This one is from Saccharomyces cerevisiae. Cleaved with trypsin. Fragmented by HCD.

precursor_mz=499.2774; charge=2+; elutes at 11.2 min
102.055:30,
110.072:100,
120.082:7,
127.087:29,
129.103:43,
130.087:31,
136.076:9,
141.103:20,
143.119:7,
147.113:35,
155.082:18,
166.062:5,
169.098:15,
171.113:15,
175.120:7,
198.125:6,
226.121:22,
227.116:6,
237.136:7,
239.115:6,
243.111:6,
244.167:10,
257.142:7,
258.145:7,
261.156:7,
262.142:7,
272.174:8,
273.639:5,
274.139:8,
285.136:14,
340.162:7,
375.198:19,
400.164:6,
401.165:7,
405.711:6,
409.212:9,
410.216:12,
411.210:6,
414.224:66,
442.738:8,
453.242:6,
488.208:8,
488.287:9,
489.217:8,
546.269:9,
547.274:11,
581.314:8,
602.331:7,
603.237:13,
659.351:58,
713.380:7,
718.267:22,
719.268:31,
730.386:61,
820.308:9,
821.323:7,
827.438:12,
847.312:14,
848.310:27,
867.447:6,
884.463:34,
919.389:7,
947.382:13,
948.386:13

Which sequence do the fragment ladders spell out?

The precursor at m/z 499.2774 with charge 2+ has a neutral mass of 996.540 Da.

y series read C-terminus first; origin at water plus a proton (19.018):
y1 147.113: +128.095 = K
y2 261.156: +114.043 = N
y3 375.198: +114.042 = N
y4 488.287: +113.089 = L/I
y5 602.331: +114.044 = N
y6 659.351: +57.020 = G
y7 730.386: +71.035 = A
y8 827.438: +97.052 = P
y9 884.463: +57.025 = G
Delta mass, final y ion to intact peptide (MH+): 113.08 = L/I

IGPAGNINNK matches; calculated mass 996.535 Da. The ladders do not distinguish L from I.

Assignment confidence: confident, 99%
Assigned peaks: y1-H2O+ at 129.103; y1-NH3+ at 130.087; a2+ at 143.119; y1+ at 147.113; b2+ at 171.113; int GPA at 226.121; int AGN at 243.111; y2+ at 261.156; int PAGN at 340.162; y3+ at 375.198; y8-NH3++ at 405.711; y8++ at 414.224; y9++ at 442.738; y4+ at 488.287; y5+ at 602.331; y6+ at 659.351; y7+ at 730.386; y8+ at 827.438; y9-NH3+ at 867.447; y9+ at 884.463
Likely interfering peptide: SREDDDEVHFDK/3 at m/z 497.88, with y2+ at 262.142; y3+ at 409.212; b4+ at 488.208; y4+ at 546.269; b5+ at 603.237; b6+ at 718.267; b7+ at 847.312